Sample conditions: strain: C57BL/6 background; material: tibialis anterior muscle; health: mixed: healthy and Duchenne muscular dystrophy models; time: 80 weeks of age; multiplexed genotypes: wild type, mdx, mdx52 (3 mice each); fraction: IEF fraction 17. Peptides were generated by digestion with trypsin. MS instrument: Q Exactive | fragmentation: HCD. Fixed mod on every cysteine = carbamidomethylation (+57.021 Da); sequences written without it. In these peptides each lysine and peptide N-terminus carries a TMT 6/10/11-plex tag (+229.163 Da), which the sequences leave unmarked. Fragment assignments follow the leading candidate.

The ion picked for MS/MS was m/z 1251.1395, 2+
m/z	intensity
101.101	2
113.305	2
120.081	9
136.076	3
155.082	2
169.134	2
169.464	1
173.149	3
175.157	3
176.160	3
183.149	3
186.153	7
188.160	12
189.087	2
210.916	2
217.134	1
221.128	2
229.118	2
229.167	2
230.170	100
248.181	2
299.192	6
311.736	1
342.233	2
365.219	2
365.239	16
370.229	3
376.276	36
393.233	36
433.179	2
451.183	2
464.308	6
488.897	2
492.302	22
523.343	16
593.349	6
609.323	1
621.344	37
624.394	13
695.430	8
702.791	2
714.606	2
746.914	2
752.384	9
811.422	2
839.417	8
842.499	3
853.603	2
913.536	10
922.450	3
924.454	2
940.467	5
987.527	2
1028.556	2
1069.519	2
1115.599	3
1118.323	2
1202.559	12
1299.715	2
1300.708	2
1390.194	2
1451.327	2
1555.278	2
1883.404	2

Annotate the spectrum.
376.276 -> y1, 523.343 -> y2, 624.394 -> y3, 695.430 -> y4, 842.499 -> y5, 913.536 -> y6, 1028.556 -> y7, 1115.599 -> y8, 1299.715 -> y10, 393.233 -> b1, 492.302 -> b2, 621.344 -> b3, 752.384 -> b4, 839.417 -> b5, 940.467 -> b6, 1202.559 -> b8, 922.450 -> b6-H2O, 1069.519 -> b7-H2O, 365.239 -> a1, 464.308 -> a2, 593.349 -> a3, 811.422 -> a5, 189.087 -> internal ST, 229.118 -> internal VE, 451.183 -> internal STFD, 120.081 -> immonium F, 136.076 -> immonium Y, 230.170 -> intact tag, 1300.708 -> y10 M+1

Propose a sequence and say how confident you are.
#1 YVEMSTFDIASDAFATFK (near certain)